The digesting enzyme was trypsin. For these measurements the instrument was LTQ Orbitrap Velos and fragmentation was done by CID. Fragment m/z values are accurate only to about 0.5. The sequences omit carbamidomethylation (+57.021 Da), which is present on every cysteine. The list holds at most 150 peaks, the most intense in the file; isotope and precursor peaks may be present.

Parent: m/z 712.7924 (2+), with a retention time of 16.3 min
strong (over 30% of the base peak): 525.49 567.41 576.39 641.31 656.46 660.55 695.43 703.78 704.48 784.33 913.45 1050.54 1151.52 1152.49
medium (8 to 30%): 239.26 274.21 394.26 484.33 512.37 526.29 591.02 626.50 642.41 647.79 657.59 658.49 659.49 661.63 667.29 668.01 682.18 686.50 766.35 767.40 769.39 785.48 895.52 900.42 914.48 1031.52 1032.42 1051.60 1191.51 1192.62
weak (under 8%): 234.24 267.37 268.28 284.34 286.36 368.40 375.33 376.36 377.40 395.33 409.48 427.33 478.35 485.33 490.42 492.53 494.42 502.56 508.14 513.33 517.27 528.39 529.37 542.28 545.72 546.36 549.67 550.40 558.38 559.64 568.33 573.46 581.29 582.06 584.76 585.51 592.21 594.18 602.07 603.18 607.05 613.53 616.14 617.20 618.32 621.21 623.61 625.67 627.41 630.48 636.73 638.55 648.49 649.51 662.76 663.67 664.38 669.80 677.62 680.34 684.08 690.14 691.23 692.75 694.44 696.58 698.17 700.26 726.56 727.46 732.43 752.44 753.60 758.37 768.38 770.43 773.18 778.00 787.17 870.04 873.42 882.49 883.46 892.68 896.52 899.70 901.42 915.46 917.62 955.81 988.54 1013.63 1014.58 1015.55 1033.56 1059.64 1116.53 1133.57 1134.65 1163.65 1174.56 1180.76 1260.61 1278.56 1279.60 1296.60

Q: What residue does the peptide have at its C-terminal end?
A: Lysine, i.e. K.

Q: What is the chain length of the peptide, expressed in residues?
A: A total of 11 residues.

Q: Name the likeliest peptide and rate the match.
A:
- LCTHEQMMCSK, 99%

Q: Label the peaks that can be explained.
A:
234.24	y(2)
274.21	b(2)
375.33	b(3)
394.26	y(3)
395.33	y(3) isotope
484.33	a(4)
512.37	b(4)
513.33	b(4) isotope
576.39	y(9)²⁺
641.31	b(5)
642.41	b(5) isotope
656.46	y(5) or y(10)²⁺
703.78	p-H2O²⁺
766.35	y(6)-H2O
767.40	y(6)-NH3
768.38	y(6)-NH3 isotope
769.39	b(6)
770.43	b(6) isotope
784.33	y(6)
785.48	y(6) isotope
882.49	b(7)-H2O
883.46	b(7)-NH3
900.42	b(7)
901.42	b(7) isotope
913.45	y(7)
914.48	y(7) isotope
1031.52	b(8)
1032.42	b(8) isotope
1050.54	y(8)
1051.60	y(8) isotope
1133.57	y(9)-H2O
1151.52	y(9)
1152.49	y(9) isotope
1191.51	b(9)
1192.62	b(9) isotope
1260.61	b(10)-H2O
1278.56	b(10)
1279.60	b(10) isotope

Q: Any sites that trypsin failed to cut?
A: No missed cleavages.

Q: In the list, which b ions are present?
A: b2, b3, b4, b5, b6, b7, b8, b9 and b10.

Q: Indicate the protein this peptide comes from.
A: Cochlin (Coch, Q62507), residues 352 to 362.